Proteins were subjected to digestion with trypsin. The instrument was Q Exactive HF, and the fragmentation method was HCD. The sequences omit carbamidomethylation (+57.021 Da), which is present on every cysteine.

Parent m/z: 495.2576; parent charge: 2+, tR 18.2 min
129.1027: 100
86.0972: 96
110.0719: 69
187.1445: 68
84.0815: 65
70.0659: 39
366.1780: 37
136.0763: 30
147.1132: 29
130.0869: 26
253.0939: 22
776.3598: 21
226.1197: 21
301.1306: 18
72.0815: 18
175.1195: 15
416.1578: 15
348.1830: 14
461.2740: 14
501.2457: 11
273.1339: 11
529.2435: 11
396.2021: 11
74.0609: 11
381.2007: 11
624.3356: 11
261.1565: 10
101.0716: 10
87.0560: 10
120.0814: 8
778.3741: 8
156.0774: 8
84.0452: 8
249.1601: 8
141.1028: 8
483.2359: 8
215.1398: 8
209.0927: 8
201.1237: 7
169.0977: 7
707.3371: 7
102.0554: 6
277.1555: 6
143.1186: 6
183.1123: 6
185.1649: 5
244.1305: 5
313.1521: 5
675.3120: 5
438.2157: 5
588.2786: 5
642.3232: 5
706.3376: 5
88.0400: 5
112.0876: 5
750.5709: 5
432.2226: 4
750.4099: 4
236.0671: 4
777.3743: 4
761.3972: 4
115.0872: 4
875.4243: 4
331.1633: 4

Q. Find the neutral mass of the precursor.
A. 988.501 Da, the result of (m/z minus 1.00728) times 2.

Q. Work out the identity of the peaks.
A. 147.1132 is y1, 261.1565 is y2, 348.1830 is y3, 461.2740 is y4, 624.3356 is y5, 761.3972 is y6, 381.2007 is y6²⁺, 366.1780 is b3, 529.2435 is b4, 642.3232 is b5, 129.1027 is y1-H2O, 130.0869 is y1-NH3, 244.1305 is y2-NH3, 331.1633 is y3-NH3, 201.1237 is a2, 501.2457 is a4, 416.1578 is int(DHY), 84.0815 is imm(K-NH3), 86.0972 is imm(L/I), 87.0560 is imm(N), 88.0400 is imm(D), 110.0719 is imm(H), 136.0763 is imm(Y)

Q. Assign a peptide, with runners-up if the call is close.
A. LDHYLSNK
Confidence in the match: confident, 99%

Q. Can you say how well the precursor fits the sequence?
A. Calculated m/z: 495.2562; error: +2.9 ppm.

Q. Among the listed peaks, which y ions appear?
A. y1, y2, y3, y4, y5 and y6.